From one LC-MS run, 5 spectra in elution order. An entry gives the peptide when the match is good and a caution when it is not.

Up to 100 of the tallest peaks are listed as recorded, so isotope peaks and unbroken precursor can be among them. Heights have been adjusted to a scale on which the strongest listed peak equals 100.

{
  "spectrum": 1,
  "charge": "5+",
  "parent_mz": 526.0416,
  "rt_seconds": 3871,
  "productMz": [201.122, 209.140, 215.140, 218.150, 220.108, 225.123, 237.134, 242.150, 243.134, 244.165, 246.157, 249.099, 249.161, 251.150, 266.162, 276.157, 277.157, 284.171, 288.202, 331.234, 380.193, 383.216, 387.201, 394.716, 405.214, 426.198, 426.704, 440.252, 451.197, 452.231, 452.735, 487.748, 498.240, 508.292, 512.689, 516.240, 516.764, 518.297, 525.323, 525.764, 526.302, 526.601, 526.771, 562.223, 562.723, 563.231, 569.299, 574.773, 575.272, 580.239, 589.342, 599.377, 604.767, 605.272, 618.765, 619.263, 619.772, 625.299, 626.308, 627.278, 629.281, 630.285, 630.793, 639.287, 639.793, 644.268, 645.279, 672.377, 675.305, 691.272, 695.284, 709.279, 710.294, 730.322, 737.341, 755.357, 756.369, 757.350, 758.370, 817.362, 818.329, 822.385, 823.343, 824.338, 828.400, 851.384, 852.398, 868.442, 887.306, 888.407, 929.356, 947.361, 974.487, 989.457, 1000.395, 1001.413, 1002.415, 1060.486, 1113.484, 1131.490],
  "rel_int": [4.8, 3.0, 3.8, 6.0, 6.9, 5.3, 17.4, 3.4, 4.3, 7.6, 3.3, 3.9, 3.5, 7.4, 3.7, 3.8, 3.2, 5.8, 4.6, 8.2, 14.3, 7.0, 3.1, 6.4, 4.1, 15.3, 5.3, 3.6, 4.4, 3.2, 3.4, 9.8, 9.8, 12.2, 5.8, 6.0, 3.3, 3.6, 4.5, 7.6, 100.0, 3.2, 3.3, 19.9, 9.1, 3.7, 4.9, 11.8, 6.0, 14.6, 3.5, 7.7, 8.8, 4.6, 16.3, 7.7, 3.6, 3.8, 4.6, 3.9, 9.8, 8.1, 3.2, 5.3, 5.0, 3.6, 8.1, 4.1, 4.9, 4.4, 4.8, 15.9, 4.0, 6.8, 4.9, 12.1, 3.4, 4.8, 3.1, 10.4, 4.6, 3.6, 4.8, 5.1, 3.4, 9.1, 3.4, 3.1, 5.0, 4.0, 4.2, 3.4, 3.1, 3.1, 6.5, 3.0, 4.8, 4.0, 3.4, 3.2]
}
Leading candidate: VHKEC(+57.02)C(+57.02)HGDLLEC(+71.04)ADDRADLAK (90%)
Share of listed intensity explained: 23% | From protein: Albumin (ALB, P02769) | Residues the ladder does not order: V1-H2, E4-D9, D16-D19, A21-K22
Interpreted peaks:
ion	m/z
b9 2+	562.22
b2	237.13
b10 2+	618.77
y10 2+	574.77
y9 2+	487.75
b9 2+ isotope	562.72
y3	331.23
b10 2+ isotope	619.26
y7 2+	394.72
y10 2+ isotope	575.27
y2	218.15
y11 2+	639.29
y11 2+ isotope	639.79
b11 2+	675.31
y2-NH3	201.12
b13-NH3 2+	818.33
y8 2+ isotope	452.74
y19 2+	1131.49
y8 2+	452.23
y9	974.49
a2	209.14

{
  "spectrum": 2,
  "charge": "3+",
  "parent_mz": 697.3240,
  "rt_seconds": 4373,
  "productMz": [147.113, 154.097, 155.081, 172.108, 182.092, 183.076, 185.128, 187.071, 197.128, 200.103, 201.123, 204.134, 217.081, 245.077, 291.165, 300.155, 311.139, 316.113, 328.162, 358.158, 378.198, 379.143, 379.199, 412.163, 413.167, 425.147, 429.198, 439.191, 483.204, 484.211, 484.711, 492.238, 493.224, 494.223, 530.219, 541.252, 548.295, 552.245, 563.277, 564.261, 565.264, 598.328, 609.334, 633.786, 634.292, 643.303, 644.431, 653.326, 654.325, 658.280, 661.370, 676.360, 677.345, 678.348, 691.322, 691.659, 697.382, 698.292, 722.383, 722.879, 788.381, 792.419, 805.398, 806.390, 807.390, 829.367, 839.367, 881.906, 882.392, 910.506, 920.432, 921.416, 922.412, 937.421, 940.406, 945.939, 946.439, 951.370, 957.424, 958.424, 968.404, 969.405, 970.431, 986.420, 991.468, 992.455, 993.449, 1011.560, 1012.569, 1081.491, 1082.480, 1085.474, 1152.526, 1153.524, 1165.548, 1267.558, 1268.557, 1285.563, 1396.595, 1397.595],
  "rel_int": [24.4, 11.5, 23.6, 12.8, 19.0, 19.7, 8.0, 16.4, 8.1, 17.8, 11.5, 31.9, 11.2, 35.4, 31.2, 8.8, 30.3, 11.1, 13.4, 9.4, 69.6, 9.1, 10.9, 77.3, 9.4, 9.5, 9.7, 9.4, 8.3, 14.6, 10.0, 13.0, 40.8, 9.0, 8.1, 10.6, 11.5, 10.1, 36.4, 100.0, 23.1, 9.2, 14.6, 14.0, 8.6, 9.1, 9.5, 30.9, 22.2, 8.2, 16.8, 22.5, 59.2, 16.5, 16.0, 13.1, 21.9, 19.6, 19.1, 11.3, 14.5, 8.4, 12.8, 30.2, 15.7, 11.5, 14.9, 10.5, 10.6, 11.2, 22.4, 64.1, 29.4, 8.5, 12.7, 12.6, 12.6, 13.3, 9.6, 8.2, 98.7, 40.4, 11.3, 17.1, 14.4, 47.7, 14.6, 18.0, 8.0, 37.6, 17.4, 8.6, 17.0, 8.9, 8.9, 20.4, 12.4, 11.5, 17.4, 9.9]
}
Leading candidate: QAQQ(+0.98)ERDELADEIANSSGK (80%)
Interpreted peaks:
ion	m/z
b8-H2O	968.40
y4	378.20
b8-H2O isotope	969.41
b9-H2O	1081.49
y6	563.28
internal DE	245.08
y2	204.13
y3	291.17
b3-NH3	311.14
y1	147.11
y7	676.36
y9	920.43
b11-H2O	1267.56
b2-NH3	183.08
b2-H2O	182.09
b2	200.10
b12-H2O	1396.60
b9-NH3	1082.48
b8	986.42
b10-H2O	1152.53
internal AD	187.07
p-H2O 3+	691.32
b7-H2O	839.37
y8-NH3	788.38
y10	991.47
b3	328.16
p-H2O 3+ isotope	691.66
y5	492.24
a2	172.11
y8	805.40
y17 2+ isotope	946.44
y17 2+	945.94
b11-H2O isotope	1268.56
b11	1285.56
internal DE-CO	217.08
internal ADE	316.11
y4 isotope	379.20
b9-H2O 2+	541.25
y16 2+	881.91
b12-H2O isotope	1397.60
internal DELA	429.20
internal DEL	358.16
b4-H2O	439.19
b10-H2O isotope	1153.52
internal LAD	300.16
y17-NH3 2+	937.42
a8	958.42
internal Q(+0.98)ERD	530.22
internal LA	185.13

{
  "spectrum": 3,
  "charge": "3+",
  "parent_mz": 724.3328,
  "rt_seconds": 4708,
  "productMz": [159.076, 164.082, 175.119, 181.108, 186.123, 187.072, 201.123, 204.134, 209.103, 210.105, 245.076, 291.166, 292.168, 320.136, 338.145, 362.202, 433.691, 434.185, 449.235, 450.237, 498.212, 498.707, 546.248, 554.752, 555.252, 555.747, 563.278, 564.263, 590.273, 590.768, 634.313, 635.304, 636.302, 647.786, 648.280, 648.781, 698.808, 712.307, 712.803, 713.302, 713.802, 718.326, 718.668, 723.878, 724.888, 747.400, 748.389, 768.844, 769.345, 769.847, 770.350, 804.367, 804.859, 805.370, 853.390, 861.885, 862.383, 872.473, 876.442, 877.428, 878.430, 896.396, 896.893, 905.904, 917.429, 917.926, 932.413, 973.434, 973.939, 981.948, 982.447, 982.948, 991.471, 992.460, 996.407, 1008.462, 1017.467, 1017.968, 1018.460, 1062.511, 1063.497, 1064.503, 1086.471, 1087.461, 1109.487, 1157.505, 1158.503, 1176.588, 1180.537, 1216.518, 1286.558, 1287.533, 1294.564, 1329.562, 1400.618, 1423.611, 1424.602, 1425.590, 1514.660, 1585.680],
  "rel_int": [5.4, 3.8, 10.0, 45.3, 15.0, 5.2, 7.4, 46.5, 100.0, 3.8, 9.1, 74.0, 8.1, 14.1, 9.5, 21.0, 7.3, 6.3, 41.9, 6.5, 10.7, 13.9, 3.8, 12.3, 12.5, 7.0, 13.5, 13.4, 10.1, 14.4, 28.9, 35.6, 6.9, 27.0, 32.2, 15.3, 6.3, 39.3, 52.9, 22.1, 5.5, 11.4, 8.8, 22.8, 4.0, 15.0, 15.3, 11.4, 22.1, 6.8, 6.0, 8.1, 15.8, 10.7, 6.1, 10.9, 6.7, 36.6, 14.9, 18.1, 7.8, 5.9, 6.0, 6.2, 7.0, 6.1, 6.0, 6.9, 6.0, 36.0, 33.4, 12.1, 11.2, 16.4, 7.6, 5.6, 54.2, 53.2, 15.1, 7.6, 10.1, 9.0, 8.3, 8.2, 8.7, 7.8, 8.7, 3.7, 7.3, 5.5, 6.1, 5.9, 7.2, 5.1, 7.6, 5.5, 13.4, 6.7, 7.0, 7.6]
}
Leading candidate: HAEQ(+0.98)ERDELADEIANSASGK (75%) or HAEQERDELADEIAN(+0.98)SASGK (15%)
From protein: Myosin-10 (Myh10, Q61879)
Interpreted peaks for the leading candidate:
ion	m/z
b2	209.10
y3	291.17
y19 2+	1017.47
y19 2+ isotope	1017.97
b12 2+	712.80
y2	204.13
a2	181.11
y5	449.24
y18 2+	981.95
y18 2+ isotope	982.45
b11 2+	648.28
y7	634.31
b13 2+	769.35
b12 2+ isotope	713.30
y4	362.20
b14 2+	804.86
b11 2+ isotope	648.78
y8	747.40
y2-H2O	186.12
y9	876.44
b10 2+	590.77
b3-H2O	320.14
b8 2+	498.71
y6	563.28
b12	1424.60
b9 2+	555.25
y18 2+ 2nd isotope	982.95
p-H2O 3+	718.33
y10	991.47
b15 2+	861.89
b3	338.15
internal DE	245.08
b9	1109.49
y3 isotope	292.17
b8	996.41
y11	1062.51
b10	1180.54
y17 2+	917.43
y18-NH3 2+	973.43
b13 2+ isotope	769.85
b15 2+ isotope	862.38
y5 isotope	450.24
b7 2+	434.19
y17 2+ isotope	917.93
y18-NH3 2+ isotope	973.94
b13 2+ 2nd isotope	770.35
b16-H2O 2+ isotope	896.89
b17-NH3 2+	932.41
b16-H2O 2+	896.40
y19-H2O 2+	1008.46
b12 2+ 2nd isotope	713.80
internal SA	159.08
internal AD	187.07
b2 isotope	210.11
y6-NH3	546.25

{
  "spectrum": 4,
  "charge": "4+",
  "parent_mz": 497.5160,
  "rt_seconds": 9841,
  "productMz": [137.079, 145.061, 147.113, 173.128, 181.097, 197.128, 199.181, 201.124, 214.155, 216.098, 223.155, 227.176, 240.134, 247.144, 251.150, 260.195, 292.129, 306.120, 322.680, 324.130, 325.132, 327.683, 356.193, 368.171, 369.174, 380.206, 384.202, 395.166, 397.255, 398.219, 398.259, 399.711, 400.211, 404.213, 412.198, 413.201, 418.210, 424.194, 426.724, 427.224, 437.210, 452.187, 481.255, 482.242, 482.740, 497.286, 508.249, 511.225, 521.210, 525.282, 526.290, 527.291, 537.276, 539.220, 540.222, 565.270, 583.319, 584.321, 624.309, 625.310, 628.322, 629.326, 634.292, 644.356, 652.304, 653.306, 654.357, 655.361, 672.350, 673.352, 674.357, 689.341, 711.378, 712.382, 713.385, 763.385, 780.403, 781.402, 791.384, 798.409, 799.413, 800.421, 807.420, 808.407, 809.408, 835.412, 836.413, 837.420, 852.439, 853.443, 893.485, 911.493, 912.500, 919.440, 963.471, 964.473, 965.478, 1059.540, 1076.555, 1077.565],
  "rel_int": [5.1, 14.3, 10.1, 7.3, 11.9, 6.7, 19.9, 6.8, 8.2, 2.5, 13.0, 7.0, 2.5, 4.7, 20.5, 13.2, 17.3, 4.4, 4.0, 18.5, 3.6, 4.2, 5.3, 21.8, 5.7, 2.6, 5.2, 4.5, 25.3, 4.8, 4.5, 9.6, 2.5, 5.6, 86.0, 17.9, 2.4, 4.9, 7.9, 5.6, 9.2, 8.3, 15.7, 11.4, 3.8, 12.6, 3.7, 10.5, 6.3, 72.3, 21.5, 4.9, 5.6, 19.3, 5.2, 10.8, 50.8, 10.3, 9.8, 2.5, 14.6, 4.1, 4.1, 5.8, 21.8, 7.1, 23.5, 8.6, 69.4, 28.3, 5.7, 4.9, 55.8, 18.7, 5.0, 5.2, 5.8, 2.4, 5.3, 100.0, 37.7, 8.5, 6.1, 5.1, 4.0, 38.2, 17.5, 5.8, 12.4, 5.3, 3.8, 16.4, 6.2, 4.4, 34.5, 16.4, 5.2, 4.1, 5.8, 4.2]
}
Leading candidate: (+26.02)-TFHIFYQLLSGAGEHLK (85%)
Share of listed intensity explained: 78% | From protein: Myosin-10 (Myh10, Q61879) | Residues the ladder does not order: T1-H3, G13-E14
Interpreted peaks:
ion	m/z
y8	798.41
b3	412.20
b4	525.28
b5	672.35
y7	711.38
y5	583.32
b6	835.41
y8 isotope	799.41
b7	963.47
b5 isotope	673.35
y3	397.26
y6	654.36
b4 isotope	526.29
internal HI	251.15
internal LL-CO	199.18
y7 isotope	712.38
internal GEH	324.13
b3 isotope	413.20
b6 isotope	836.41
internal YQ	292.13
b7 isotope	964.47
y9	911.49
internal SG	145.06
y2	260.20
internal HI-CO	223.16
a4	497.29
b7 2+	482.24
y5 isotope	584.32
y1	147.11
y8 2+	399.71
y6 isotope	655.36
y8 2nd isotope	800.42
internal LS-CO	173.13
internal LL	227.18
internal LS	201.12
y9 isotope	912.50
a6	807.42
a5	644.36
b8	1076.56
y8-H2O	780.40
b6 2nd isotope	837.42
b5 2nd isotope	674.36
y7 2+	356.19
b7 2nd isotope	965.48
a3	384.20
y7 2nd isotope	713.39
b4 2nd isotope	527.29
internal FHI	398.22
a2	247.14
y3 isotope	398.26
internal AGEH	395.17
internal GEH-H2O	306.12
y6 2+	327.68
b8 isotope	1077.57
b7 2+ isotope	482.74
y9-H2O	893.49
internal GEH isotope	325.13
internal SGA	216.10
y8 2+ isotope	400.21
y8-H2O isotope	781.40
b6 2+	418.21

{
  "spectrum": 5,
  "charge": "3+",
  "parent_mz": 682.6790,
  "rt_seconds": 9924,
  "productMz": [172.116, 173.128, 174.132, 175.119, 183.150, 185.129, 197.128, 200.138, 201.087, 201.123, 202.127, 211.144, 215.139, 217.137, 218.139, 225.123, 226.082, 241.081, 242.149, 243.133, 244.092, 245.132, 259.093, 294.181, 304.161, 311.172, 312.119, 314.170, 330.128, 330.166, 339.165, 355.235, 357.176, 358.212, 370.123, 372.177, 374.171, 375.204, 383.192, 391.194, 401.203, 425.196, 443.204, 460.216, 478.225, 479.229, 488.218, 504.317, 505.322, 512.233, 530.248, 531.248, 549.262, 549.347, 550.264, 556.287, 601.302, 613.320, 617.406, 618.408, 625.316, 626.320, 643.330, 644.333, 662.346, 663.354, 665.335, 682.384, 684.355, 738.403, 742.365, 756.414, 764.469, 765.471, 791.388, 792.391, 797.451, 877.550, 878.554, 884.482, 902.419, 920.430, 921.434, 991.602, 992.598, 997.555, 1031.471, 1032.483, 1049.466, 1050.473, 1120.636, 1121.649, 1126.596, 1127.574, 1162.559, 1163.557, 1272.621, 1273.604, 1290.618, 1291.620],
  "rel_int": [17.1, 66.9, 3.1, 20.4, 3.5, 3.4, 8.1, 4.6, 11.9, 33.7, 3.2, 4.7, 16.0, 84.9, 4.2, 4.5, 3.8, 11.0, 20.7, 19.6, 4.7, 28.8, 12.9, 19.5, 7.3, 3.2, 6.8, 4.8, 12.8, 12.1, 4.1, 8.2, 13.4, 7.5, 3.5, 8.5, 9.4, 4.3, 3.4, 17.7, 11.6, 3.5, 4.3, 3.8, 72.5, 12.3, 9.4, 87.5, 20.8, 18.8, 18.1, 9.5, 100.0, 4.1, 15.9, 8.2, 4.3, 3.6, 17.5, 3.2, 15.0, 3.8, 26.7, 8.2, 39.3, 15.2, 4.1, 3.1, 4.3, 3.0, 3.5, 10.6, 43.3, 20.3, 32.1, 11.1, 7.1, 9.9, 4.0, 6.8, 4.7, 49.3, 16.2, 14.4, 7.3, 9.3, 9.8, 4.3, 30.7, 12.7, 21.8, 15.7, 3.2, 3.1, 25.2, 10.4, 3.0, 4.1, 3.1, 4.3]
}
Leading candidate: SLEAEILQLQ(+0.98)EELASSER (99%)
Share of listed intensity explained: 62% | From protein: Myosin-10 (Myh10, Q61879) | Residues the ladder does not order: S1-L2
Interpreted peaks:
ion	m/z
y5	549.26
y4	478.23
a2	173.13
y8	920.43
y6	662.35
b2	201.12
y7	791.39
y9	1049.47
b6	643.33
y10	1162.56
internal LQ	242.15
y1	175.12
internal LE	243.13
b5-H2O	512.23
b5	530.25
y3	391.19
y8 isotope	921.43
internal LE-CO	215.14
y5 isotope	550.26
y6 isotope	663.35
b6-H2O	625.32
internal Q(+0.98)E	259.09
internal EAE	330.13
y9 isotope	1050.47
y4 isotope	479.23
b3	330.17
internal EA	201.09
b4	401.20
y7 isotope	792.39
internal Q(+0.98)E-H2O	241.08
b7	756.41
y10 isotope	1163.56
y9-H2O	1031.47
b5 isotope	531.25
y3-NH3	374.17
b9	997.56
internal LQ(+0.98)E	372.18
b6 isotope	644.33
internal ILQ	355.24
y2	304.16
internal EAE-H2O	312.12
internal LEA	314.17
y8-H2O	902.42
internal LE-H2O	225.12
y11 isotope	1291.62
y9-H2O isotope	1032.48
b6-H2O isotope	626.32
y4-H2O	460.22
internal LA	185.13
b4-H2O	383.19
b2 isotope	202.13
b10	1126.60
y11	1290.62
a2 isotope	174.13
b7-H2O	738.40

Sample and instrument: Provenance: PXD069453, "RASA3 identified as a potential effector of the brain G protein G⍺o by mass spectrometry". Taxonomy: Mus musculus. Conditions of this sample: material: whole brain lysate immunoprecipitate; treatment: control IgG IP; extract: gel plug in-gel tryptic digest. Peptides were generated by digestion with trypsin. Data were collected on Q Exactive Plus.